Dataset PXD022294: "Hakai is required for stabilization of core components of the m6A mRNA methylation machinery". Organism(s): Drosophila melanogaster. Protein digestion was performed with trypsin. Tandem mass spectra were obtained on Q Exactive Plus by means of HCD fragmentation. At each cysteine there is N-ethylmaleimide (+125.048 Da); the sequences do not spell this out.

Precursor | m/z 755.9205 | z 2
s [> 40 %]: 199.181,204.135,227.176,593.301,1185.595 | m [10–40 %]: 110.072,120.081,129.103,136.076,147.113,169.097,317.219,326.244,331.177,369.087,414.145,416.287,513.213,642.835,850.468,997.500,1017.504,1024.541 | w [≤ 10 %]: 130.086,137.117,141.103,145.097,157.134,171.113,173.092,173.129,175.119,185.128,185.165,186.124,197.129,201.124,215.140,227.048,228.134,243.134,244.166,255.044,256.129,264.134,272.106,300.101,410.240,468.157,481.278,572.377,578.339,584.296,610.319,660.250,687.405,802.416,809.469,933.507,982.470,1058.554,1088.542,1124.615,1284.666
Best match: LIVPASQCGSLIGK (0.99)
Modified residues: only the fixed ones
Elemental formula: C67H115N17O20S
Theoretical neutral mass: 1509.8225 Da
Mass error: +2.6 ppm
Bond coverage: 8 of 13
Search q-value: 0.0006
Source protein: Mushroom-body expressed, isoform K (mub, M9NEH9)
Position in protein: 111-124
Protein's organism: Drosophila melanogaster
Residues the ladder does not order: S6-Q7, C8-L11
Ion assignments: y1-H2O+ at 129.103 | y1-NH3+ at 130.086 | int. PA-CO at 141.103 | y1+ at 147.113 | int. PA at 169.097 | int. IG at 171.113 | int. SL-CO at 173.129 | y2-H2O+ at 186.124 | int. VP at 197.129 | a2+ at 199.181 | int. SL at 201.124 | y2+ at 204.135 | b2+ at 227.176 | int. PAS at 256.129 | y3+ at 317.219 | b3+ at 326.244 | y11-H2O++ at 584.296 | y11++ at 593.301 | y12++ at 642.835 | y7+ at 802.416 | y9+ at 1017.504 | y10+ at 1088.542 | y11+ at 1185.595 | y12+ at 1284.666
Probably mixed in: CANVM[Oxidation]YDGVVIGK, charge 2, m/z 755.36; its peaks: b2+ at 300.101 | b3+ at 414.145 | y4+ at 416.287 | b4+ at 513.213 | y6+ at 572.377 | b5+ at 660.250 | y7+ at 687.405 | y8+ at 850.468 | y9+ at 997.500